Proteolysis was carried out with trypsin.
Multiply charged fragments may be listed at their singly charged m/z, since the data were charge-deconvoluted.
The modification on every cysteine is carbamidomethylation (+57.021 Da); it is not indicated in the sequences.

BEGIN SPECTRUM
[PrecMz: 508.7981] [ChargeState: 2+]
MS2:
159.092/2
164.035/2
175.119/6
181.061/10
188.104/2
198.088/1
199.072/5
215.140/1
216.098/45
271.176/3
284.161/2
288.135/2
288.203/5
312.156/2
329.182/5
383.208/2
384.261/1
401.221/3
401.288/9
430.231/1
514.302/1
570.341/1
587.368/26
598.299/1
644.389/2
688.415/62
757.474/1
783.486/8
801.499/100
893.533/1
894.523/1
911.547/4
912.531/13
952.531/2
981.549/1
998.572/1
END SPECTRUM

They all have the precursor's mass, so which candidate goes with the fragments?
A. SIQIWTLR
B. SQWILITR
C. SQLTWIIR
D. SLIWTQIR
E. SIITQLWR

Answer: C
In terms of matched b and y ions, the counts are 4 for A, 3 for B, 9 for C, 2 for D and 1 for E.

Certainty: almost certain, 99%
Explained peaks: 175.119 (y_1+ +R); 288.203 (y_2+ +I); 401.288 (y_3+ +I); 587.368 (y_4+ +W); 688.415 (y_5+ +T); 801.499 (y_6+ +L); 216.098 (b_2+ +SQ); 329.182 (b_3+ +L); 430.231 (b_4+ +T); 271.176 (y_2-NH3+); 384.261 (y_3-NH3+); 570.341 (y_4-NH3+); 783.486 (y_6-H2O+); 911.547 (y_7-H2O+); 912.531 (y_7-NH3+); 198.088 (b_2-H2O+); 199.072 (b_2-NH3+); 312.156 (b_3-NH3+); 598.299 (b_5-H2O+); 188.104 (a_2+); 215.140 (internal LT); 288.135 (internal TW); 383.208 (internal LTW-H2O); 401.221 (internal LTW); 514.302 (internal LTWI); 159.092 (immonium W)